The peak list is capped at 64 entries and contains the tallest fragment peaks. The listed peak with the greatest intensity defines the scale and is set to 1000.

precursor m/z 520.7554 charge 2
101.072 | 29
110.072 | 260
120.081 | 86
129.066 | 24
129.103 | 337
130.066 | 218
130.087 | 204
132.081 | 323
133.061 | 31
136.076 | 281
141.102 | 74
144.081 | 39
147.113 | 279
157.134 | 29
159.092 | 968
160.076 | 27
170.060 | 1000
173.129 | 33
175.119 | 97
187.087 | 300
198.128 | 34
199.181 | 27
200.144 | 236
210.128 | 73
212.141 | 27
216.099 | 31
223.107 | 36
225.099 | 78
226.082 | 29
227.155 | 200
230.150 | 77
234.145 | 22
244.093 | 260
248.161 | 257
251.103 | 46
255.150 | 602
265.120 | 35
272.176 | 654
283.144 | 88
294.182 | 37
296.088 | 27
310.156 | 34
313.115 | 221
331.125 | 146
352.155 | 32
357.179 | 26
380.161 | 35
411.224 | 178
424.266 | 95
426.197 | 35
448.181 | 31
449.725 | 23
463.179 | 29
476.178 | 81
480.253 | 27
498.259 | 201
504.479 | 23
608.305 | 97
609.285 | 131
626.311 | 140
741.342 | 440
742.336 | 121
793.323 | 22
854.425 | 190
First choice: WIDQSYTK - very high
Modified residues: none | Elemental formula: C48H69N11O15 | Theoretical neutral mass: 1039.4975 Da | Share of listed intensity explained: 53% | Species: Neurospora crassa | Observed mass: 1039.496 Da | Order not shown by the fragments: none
Peak identities: 159.092: immonium W; 272.176: a2; 741.342: y6; 129.103: y1-H2O; 136.076: immonium Y; 147.113: y1; 244.093: internal DQ; 248.161: y2; 313.115: internal DQS-H2O; 130.087: y1-NH3; 498.259: y4; 854.425: y7; 411.224: y3; 331.125: internal DQS; 626.311: y5; 609.285: y5-NH3; 608.305: y5-H2O; 230.150: y2-H2O; 251.103: internal SY; 223.107: internal SY-CO; 265.120: internal YT; 216.099: internal QS; 101.072: immonium Q; 357.179: internal IDQ

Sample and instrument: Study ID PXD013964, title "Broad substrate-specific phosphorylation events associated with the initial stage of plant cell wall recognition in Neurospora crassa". Sample organism: Neurospora crassa. Recorded for this sample: strain: FGSC 2489; genotype: wild type; medium: Vogel's salts, pre-grown on 2% sucrose; treatment: D-xylose; dose: 2 mM; time: 2 minute. Proteins were digested with trypsin. Spectrometer: Q Exactive.